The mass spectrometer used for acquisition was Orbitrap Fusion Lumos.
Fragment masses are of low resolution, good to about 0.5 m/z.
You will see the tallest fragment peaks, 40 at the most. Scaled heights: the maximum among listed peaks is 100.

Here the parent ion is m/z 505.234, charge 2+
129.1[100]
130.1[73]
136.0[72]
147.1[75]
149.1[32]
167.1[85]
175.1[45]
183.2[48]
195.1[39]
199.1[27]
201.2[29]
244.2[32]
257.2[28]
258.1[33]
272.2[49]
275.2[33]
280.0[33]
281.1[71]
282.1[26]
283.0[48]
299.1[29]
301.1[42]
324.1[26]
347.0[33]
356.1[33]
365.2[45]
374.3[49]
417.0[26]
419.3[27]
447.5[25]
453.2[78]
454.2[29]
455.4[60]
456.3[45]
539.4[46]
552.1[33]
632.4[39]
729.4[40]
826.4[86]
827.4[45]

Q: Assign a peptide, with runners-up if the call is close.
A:
1) LS[Phospho]PEEVQK: secure, 99%

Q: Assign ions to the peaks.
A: 129.1 -> y1-H2O, 147.1 -> y1, 281.1 -> b2, 374.3 -> y3, 183.2 -> b2-H3PO4, 365.2 -> y6 2+, 729.4 -> y6, 632.4 -> y5, 275.2 -> y2, 257.2 -> y2-H2O

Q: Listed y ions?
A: y1, y2, y3, y5 and y6.

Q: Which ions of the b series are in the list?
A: b2.

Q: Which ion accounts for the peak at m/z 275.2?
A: You are looking at y2 at m/z 275.2, which corresponds to the last 2 residues (QK), charge 1+.